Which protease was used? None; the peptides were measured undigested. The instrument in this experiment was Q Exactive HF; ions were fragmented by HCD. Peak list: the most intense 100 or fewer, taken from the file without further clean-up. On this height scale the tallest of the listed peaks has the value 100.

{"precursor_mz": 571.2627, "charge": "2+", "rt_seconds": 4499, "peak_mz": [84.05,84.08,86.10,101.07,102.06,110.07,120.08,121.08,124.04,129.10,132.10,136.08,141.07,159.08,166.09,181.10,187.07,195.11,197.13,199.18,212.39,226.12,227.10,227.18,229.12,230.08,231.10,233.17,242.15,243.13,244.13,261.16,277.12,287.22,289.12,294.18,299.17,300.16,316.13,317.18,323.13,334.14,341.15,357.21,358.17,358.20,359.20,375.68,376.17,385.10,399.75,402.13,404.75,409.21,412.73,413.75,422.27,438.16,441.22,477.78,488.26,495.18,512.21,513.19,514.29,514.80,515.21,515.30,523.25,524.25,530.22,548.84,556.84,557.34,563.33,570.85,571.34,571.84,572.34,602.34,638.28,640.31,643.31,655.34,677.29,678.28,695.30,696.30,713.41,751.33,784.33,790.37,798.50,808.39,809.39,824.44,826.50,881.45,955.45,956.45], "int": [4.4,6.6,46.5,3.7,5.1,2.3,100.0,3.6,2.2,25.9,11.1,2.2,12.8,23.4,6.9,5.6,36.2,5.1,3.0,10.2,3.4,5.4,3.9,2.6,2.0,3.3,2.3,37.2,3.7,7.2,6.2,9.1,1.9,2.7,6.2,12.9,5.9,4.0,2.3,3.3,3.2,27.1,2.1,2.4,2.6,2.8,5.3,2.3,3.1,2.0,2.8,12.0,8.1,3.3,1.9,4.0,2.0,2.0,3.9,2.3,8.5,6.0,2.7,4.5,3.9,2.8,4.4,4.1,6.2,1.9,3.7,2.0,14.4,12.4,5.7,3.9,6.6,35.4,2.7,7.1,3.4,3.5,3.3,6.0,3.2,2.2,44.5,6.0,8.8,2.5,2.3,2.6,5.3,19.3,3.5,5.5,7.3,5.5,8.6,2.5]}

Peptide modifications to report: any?
Nope.

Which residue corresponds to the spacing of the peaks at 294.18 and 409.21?
Between the peaks lies a gap of 115.03, matching aspartate (D), for which the residue mass is 115.03.

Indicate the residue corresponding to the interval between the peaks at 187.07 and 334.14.
The gap is 147.07, which matches phenylalanine (F), residue mass 147.07.

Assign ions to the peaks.
y1 166.09
y2 294.18
y3 409.21
y4 523.25
y5 638.28
y6 695.30
y7 808.39
y8 955.45
b2 187.07
b3 334.14
y6-H2O 677.29
y6-NH3 678.28
y7-H2O 790.37
b3-H2O 316.13
a2 159.08
internal DN 230.08
internal FL-CO 233.17
internal DK 244.13
internal FL 261.16
internal EF 277.12
internal NDK 358.17
internal GDND 402.13
immonium E-H2O 84.05
immonium K-NH3 84.08
immonium L/I 86.10
immonium E 102.06
immonium F 120.08
immonium F M+1 121.08
y4 M+1 524.25
y6 M+1 696.30
y7 M+1 809.39
y8 M+1 956.45

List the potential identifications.
GEFLGDNDKF (near certain, 99%)